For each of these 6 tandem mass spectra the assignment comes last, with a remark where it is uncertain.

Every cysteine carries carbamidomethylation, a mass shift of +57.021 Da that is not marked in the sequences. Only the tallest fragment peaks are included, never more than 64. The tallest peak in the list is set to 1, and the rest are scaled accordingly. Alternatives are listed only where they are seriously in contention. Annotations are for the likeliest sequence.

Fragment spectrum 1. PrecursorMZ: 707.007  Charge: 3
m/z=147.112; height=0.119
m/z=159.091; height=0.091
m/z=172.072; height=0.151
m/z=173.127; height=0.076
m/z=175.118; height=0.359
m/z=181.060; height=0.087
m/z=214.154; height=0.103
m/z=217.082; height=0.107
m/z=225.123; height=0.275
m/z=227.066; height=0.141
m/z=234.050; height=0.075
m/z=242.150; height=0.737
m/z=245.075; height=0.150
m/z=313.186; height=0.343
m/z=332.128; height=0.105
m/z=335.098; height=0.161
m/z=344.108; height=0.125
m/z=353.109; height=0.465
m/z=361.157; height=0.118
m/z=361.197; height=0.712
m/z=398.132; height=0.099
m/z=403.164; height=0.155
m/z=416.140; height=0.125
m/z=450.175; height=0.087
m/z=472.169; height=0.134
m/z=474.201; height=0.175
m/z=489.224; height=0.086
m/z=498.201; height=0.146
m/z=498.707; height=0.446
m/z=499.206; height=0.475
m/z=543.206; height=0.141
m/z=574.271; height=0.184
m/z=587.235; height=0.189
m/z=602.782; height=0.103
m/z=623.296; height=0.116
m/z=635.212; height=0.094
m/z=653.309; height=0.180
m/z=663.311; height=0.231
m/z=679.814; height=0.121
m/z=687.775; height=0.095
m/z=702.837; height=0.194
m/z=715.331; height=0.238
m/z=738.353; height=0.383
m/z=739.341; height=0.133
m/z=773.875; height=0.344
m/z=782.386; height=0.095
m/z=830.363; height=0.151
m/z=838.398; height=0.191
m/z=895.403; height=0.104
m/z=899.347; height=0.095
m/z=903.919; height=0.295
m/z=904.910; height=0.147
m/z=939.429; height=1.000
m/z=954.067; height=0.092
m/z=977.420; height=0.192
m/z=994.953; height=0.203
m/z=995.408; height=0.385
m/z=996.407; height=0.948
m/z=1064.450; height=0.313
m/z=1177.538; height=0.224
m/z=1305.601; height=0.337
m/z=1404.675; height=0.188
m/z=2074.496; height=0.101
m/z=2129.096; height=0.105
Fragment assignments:
y1 +R: 175.118
y3 +CD: 450.175
y4 +H: 587.235
y6 +DK: 830.363
y7 +F: 977.420
y7(2+): 489.224
y8 +S: 1064.450
y9 +L: 1177.538
y10 +Q: 1305.601
y10(2+): 653.309
y11(2+) +V: 702.837
y12(2+) +A: 738.353
y13(2+) +A: 773.875
y14(2+) +E: 838.398
y15(2+) +M: 903.919
y16(2+) +A: 939.429
b2 +IQ: 242.150
b3 +A: 313.186
b7: 715.331
b13: 1404.675
y3-NH3(2+): 217.082
y15-NH3(2+): 895.403
y17-NH3(2+): 994.953
b2-NH3: 225.123
a2: 214.154
int AME: 332.128
int AMEA: 403.164
Best hit: IQAMEAAVQLSFDKHCDR
P(correct): 99%
Not ruled out: none found
PTMs: only the fixed ones
Calculated mass: 2117.9986 Da
Protein match: Gem-associated protein 8 (GEMIN8, Q9NWZ8)
Location: 212-229
Residues the ladder does not order: I1-Q2, C16-D17

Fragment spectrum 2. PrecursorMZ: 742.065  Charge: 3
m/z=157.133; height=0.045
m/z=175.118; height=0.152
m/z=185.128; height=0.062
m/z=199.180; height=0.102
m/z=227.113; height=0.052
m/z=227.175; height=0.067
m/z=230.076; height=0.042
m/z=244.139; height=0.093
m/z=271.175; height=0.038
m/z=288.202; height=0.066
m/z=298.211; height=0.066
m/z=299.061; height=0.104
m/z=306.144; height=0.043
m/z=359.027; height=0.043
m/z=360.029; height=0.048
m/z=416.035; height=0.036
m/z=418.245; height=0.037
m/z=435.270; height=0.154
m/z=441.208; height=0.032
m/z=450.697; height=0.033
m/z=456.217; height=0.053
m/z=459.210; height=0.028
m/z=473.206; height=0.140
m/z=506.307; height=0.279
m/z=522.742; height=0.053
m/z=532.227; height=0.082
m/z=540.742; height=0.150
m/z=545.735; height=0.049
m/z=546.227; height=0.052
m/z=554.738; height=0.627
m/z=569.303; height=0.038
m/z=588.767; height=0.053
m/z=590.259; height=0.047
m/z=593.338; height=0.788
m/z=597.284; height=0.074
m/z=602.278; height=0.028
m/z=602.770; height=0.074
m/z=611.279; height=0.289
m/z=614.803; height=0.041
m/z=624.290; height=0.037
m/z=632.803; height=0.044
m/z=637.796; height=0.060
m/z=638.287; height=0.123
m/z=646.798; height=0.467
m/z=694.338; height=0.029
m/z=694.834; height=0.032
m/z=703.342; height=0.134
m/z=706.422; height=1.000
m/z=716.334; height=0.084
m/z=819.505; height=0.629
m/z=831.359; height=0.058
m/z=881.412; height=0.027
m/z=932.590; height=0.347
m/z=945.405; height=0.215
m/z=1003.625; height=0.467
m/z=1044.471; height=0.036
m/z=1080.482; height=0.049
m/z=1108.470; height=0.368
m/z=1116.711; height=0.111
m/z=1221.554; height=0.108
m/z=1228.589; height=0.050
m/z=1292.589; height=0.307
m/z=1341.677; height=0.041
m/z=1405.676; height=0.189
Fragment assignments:
y1 +R: 175.118
y2 +I: 288.202
y3 +F: 435.270
y4 +A: 506.307
y5 +S: 593.338
y6 +L: 706.422
y7 +I: 819.505
y8 +L: 932.590
y9 +A: 1003.625
y10 +L: 1116.711
b2 +SR: 244.139
b4 +PD: 456.217
b5 +L: 569.303
b6 +M[+15.9949]: 716.334
b7 +D: 831.359
b8 +N: 945.405
b8(2+): 473.206
b9 +Y: 1108.470
b9(2+): 554.738
b10 +L: 1221.554
b10(2+): 611.279
b11 +A: 1292.589
b11(2+): 646.798
b12 +L: 1405.676
b12(2+): 703.342
y2-NH3: 271.175
y3-NH3: 418.245
b2-NH3: 227.113
b8-CH4SO: 881.412
b9-CH4SO: 1044.471
b9-H2O(2+): 545.735
b9-NH3(2+): 546.227
b10-H2O(2+): 602.278
b10-NH3(2+): 602.770
b11-CH4SO: 1228.589
b11-H2O(2+): 637.796
b11-NH3(2+): 638.287
b12-CH4SO: 1341.677
b12-H2O(2+): 694.338
b12-NH3(2+): 694.834
a9: 1080.482
int LA-CO: 157.133
int LA: 185.128
int LI-CO: 199.180
int LI: 227.175
int DN: 230.076
int LAL: 298.211
int SAF: 306.144
Best hit: SRPDLM[+15.9949]DNYLALILSAFIR
P(correct): 99%
Not ruled out: none found
PTMs: oxidation on M6
Calculated mass: 2223.1722 Da
Protein match: Rapamycin-insensitive companion of mTOR (RICTOR, Q6R327)
Location: 383-401
Residues the ladder does not order: S1-R2, P3-D4

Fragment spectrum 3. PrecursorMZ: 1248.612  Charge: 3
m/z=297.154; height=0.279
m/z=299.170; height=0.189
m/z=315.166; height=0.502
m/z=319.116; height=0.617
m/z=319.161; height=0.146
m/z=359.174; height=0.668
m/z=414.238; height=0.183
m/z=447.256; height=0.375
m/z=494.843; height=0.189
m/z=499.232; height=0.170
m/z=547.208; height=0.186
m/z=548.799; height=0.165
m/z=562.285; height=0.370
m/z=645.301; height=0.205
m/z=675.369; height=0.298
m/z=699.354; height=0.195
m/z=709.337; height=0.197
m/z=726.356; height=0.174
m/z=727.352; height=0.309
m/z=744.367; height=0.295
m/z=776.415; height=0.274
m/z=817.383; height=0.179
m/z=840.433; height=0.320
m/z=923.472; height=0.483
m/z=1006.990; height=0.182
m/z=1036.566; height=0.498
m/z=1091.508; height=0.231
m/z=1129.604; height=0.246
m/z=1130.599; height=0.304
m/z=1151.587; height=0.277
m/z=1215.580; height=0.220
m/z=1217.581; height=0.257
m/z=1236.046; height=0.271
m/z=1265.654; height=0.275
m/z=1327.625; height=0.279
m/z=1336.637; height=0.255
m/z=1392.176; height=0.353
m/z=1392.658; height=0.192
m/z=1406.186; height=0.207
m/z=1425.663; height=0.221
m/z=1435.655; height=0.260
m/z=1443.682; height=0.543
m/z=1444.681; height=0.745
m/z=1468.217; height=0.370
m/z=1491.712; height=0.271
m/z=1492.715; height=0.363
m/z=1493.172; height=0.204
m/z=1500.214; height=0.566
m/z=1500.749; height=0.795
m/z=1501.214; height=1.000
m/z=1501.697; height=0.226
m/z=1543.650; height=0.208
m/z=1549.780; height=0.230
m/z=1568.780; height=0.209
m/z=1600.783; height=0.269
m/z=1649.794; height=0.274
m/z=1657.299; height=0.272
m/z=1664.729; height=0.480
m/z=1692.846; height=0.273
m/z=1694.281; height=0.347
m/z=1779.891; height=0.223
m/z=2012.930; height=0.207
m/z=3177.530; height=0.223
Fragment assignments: none made
Best hit: no reliable match

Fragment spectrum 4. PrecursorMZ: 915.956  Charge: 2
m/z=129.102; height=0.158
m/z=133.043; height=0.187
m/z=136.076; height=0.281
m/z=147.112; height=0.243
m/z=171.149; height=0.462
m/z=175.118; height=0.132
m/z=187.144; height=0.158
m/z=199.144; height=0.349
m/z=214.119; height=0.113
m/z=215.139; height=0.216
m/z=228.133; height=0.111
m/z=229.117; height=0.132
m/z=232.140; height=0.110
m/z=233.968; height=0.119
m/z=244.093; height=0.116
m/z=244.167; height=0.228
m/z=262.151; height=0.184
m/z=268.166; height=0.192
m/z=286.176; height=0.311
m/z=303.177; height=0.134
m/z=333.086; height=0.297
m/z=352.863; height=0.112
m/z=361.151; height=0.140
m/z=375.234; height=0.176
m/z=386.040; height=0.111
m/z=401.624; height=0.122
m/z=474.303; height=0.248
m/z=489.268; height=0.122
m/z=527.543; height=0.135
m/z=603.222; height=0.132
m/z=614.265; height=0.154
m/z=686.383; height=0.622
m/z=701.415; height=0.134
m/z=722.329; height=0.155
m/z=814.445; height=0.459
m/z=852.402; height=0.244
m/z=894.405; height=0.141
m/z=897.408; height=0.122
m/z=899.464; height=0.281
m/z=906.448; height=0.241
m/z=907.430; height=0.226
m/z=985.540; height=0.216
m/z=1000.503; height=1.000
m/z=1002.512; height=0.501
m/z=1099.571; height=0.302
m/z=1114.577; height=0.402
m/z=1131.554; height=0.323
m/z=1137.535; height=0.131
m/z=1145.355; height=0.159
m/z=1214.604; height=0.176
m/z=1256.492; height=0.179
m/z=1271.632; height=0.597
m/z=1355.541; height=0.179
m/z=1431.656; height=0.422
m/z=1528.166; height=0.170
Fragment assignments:
y1 +R: 175.118
y2 +S: 262.151
y3 +L: 375.234
y4 +V: 474.303
y6 +PD: 686.383
y8 +GA: 814.445
y10 +GE: 1000.503
y11 +V: 1099.571
y12 +D: 1214.604
y13 +G: 1271.632
y14 +C: 1431.656
b2 +VV: 199.144
b3 +S: 286.176
b3-H2O: 268.166
a2: 171.149
precursor-H2O(2+): 906.448
int GEG: 244.093
int CGD: 333.086
int SLC: 361.151
Imm-C(cam): 133.043
Best hit: VVSLCGDVGEGAPDVLSR as its M+1 isotope
P(correct): 99%
Not ruled out: none found
PTMs: only the fixed ones
Calculated mass: 1828.8989 Da
Protein match: Uncharacterized aarF domain-containing protein kinase 2 (ADCK2, Q7Z695)
Location: 50-67
Residues the ladder does not order: G9-E10, G11-A12, P13-D14

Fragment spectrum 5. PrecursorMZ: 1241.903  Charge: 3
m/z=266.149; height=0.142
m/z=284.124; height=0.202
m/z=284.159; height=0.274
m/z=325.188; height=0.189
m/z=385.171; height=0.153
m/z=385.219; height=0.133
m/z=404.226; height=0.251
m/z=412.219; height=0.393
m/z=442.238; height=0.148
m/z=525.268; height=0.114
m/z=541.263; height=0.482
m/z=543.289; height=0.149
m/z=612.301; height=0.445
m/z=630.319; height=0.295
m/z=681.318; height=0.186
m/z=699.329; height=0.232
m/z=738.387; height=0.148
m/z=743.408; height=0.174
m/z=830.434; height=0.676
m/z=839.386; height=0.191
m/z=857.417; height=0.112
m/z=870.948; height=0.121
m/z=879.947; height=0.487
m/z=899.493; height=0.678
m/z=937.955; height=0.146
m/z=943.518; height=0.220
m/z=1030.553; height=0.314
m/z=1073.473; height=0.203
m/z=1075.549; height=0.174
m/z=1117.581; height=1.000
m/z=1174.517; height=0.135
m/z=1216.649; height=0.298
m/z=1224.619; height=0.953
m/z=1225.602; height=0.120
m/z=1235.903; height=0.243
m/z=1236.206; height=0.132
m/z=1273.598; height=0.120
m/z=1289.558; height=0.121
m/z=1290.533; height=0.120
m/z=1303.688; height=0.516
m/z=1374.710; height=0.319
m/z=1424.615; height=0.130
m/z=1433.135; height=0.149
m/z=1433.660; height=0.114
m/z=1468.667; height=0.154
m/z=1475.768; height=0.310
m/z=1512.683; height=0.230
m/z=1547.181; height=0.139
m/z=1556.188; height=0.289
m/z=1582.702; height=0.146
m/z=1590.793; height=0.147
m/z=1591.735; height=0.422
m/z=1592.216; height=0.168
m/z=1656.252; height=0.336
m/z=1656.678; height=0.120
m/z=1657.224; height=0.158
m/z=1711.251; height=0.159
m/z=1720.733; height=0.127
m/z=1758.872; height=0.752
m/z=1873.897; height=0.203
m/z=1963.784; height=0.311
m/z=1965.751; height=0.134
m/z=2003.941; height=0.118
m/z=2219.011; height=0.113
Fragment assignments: none made
Best hit: unknown

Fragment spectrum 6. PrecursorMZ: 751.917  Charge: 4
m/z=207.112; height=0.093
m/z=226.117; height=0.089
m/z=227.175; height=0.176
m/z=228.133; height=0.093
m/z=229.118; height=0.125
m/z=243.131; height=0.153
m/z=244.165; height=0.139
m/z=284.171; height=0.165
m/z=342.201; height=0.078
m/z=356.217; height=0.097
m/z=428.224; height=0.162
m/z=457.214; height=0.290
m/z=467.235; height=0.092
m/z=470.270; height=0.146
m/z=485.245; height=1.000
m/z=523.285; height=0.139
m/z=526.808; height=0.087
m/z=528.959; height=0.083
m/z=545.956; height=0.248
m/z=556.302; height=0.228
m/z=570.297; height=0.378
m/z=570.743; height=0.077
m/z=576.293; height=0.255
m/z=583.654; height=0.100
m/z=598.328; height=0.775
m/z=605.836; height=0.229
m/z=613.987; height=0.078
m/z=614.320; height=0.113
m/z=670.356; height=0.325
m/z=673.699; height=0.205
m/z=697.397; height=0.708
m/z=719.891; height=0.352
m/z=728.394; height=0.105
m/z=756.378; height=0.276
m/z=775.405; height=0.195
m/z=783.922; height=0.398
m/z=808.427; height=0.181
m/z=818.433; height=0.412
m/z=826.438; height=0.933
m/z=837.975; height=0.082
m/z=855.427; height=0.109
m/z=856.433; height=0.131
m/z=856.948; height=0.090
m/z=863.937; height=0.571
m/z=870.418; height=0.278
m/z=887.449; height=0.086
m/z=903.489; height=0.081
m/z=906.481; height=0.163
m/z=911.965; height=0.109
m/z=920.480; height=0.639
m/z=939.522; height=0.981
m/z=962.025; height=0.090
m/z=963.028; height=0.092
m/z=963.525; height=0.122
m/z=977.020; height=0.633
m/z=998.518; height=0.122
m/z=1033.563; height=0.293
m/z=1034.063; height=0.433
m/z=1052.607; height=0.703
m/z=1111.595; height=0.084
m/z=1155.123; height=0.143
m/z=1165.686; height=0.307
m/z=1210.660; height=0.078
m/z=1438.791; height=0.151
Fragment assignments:
y2 +HK: 284.171
y4 +GS: 428.224
y5 +G: 485.245
y6 +L: 598.328
y7 +V: 697.397
y8 +E: 826.438
y9 +L: 939.522
y9(2+): 470.270
y10 +L: 1052.607
y10(2+): 526.808
y11 +L: 1165.686
b4: 457.214
b5 +I: 570.297
b6 +W: 756.378
b7 +N: 870.418
b8 +K: 998.518
b9 +L: 1111.595
b9(2+): 556.302
b10 +V: 1210.660
b10(2+): 605.836
b11(2+) +E: 670.356
b12(2+) +V: 719.891
b13(2+) +Q: 783.922
b14(2+) +C: 863.937
b14(3+): 576.293
b15(2+) +L: 920.480
b15(3+): 613.987
b16(2+) +L: 977.020
b17(2+) +L: 1033.563
y5-H2O: 467.235
y8-H2O: 808.427
b13-NH3(2+): 775.405
b14-NH3(2+): 855.427
b15-NH3(2+): 911.965
int LL: 227.175
int VQ: 228.133
int DI: 229.118
int LE: 243.131
int LVE: 342.201
int LLE: 356.217
b15(3+)+i: 614.320
b17(2+)+i: 1034.063
Best hit: RQGDIWNKLVEVQCLLLLEVLGGSHK
P(correct): 99%
Not ruled out: none found
PTMs: only the fixed ones
Calculated mass: 3003.6328 Da
Protein match: Stalled ribosome sensor GCN1 (GCN1, Q92616)
Location: 134-159
Residues the ladder does not order: R1-D4, G23-S24, H25-K26

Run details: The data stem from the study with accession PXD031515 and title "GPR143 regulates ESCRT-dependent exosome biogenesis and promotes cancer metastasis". The sample was taken from Homo sapiens. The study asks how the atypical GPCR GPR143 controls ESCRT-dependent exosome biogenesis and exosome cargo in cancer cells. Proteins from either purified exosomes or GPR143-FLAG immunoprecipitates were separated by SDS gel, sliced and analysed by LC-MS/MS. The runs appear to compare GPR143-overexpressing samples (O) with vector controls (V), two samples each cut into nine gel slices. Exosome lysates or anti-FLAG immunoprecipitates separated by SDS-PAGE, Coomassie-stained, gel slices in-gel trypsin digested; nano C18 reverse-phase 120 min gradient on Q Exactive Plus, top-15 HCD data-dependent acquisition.